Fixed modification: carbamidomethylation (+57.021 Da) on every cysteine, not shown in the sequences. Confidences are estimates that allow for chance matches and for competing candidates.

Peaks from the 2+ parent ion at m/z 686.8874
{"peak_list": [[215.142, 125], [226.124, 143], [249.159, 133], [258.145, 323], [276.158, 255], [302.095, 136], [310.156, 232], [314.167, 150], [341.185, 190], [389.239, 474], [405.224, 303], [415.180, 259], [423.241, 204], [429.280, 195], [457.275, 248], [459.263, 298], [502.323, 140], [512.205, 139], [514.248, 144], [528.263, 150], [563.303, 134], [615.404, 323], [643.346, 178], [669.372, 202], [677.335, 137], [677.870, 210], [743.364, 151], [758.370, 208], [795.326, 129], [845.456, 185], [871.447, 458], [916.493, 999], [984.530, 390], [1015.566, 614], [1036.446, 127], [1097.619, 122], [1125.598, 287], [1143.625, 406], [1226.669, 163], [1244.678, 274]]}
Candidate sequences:
- KTQVADDLILEK (almost certain, 99%)
Mods: none; Precursor error: -0.5 ppm; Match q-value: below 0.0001; Measured neutral mass: 1371.760 Da; Order not shown by the fragments: none
Labelled peaks: 258.145: y2-18, 276.158: y2, 302.095: internal ADD, 341.185: b3-17, 389.239: y3, 415.180: internal ADDL, 423.241: y7(2+), 429.280: a4, 457.275: b4, 502.323: y4, 563.303: y10-18(2+), 615.404: y5, 643.346: b6, 677.870: precursor-18(2+), 758.370: b7, 845.456: y7, 871.447: b8, 916.493: y8, 984.530: b9, 1015.566: y9, 1097.619: b10, 1125.598: y10-18, 1143.625: y10, 1226.669: b11, 1244.678: y11

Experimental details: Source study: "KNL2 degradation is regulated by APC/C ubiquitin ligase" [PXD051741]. The sample was prepared from Arabidopsis thaliana. The sample: extract: IgG bead affinity purification, in-gel tryptic digest. The proteins underwent trypsin digestion. Measured on maXis.